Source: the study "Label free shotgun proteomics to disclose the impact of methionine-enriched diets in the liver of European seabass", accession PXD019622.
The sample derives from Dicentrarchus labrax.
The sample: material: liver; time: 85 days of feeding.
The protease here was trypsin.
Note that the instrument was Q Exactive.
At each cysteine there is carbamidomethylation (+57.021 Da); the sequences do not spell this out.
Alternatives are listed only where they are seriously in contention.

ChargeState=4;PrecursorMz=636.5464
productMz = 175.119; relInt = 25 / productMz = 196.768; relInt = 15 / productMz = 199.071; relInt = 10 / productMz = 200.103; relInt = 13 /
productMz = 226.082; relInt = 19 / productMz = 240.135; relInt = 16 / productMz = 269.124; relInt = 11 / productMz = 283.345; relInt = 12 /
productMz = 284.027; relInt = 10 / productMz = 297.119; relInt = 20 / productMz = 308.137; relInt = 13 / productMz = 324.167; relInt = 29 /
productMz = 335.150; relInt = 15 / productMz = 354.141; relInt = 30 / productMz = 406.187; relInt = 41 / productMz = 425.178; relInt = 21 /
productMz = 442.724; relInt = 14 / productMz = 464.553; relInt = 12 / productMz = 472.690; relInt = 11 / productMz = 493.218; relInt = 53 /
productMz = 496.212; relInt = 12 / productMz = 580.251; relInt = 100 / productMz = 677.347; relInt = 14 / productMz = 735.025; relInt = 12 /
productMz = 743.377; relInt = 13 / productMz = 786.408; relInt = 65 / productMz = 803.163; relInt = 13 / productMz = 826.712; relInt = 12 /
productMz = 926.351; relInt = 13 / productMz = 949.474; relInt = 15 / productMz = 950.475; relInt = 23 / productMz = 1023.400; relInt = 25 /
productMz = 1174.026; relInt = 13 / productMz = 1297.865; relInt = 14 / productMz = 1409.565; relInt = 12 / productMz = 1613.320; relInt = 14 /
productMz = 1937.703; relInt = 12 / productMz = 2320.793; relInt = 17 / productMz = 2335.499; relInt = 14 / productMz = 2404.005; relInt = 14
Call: ENAGAAEKPITIHSTPEGCSSACR (prob. 90%)
Modified residues: only the fixed ones; Monoisotopic mass: 2542.1540 Da; Share of listed intensity explained: 47%; Bond coverage: 7 of 23; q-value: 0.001; Protein's organism: Dicentrarchus labrax; Residues whose order the peaks leave open: E1-T15, E17-C19
Explained peaks:
| m/z | ion |
|---|---|
| 175.119 | y1 |
| 335.150 | y2 |
| 406.187 | y3 |
| 493.218 | y4 |
| 580.251 | y5 |
| 926.351 | y8 |
| 1023.400 | y9 |
| 226.082 | b2-H2O |
| 297.119 | b3-H2O |
| 354.141 | b4-H2O |
| 425.178 | b5-H2O |
| 496.212 | b6-H2O |
| 200.103 | int AGA |